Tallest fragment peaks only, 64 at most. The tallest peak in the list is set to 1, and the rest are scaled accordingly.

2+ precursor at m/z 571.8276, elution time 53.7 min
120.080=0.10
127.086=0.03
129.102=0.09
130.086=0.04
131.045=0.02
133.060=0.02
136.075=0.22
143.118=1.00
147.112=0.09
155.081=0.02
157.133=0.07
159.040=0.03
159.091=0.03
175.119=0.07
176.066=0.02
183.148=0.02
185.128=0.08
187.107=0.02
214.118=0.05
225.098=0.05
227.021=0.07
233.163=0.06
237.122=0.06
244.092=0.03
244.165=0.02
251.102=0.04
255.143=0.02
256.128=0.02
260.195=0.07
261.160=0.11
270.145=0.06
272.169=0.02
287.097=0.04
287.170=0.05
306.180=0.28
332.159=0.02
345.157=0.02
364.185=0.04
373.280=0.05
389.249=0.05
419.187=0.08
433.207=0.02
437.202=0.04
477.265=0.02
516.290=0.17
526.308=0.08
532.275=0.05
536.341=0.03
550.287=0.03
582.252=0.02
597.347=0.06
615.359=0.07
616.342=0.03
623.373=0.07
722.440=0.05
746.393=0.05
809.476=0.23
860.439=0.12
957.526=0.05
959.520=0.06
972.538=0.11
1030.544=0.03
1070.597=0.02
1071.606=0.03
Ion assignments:
147.112,y1 +K
260.195,y2 +L
373.280,y3 +L
536.341,y4 +Y
623.373,y5 +S
722.440,y6 +V
809.476,y7 +S
972.538,y8 +Y
129.102,y1-H2O
130.086,y1-NH3
143.118,a1
306.180,a2
187.107,internal SV
251.102,internal YS
364.185,internal SYL
437.202,internal YSVS
477.265,internal SYLL
136.075,immonium Y
Peptide call: [Carbamidomethyl]-LYSVSYLLK, 90%
Chemical formula: C55H87N11O15 | Calculated mass: 1141.6383 Da | Explained intensity: 53% | Bonds covered: 8 of 8 | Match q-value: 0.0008 | Source protein: Filamin-A (FLNA, P21333) | Location: 2613-2621 | Measured neutral mass: 1141.641 Da | Order not fixed by the main ion series: none

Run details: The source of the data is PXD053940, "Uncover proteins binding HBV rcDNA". Derived from Homo sapiens. The sample: strain: HepG2-NTCP-K7; material: cell extract; time: 5 min; extract: streptavidin bead pull-down, urea elution. Protein cleavage by trypsin. For these measurements the instrument was Orbitrap Exploris 480 and fragmentation was done by HCD.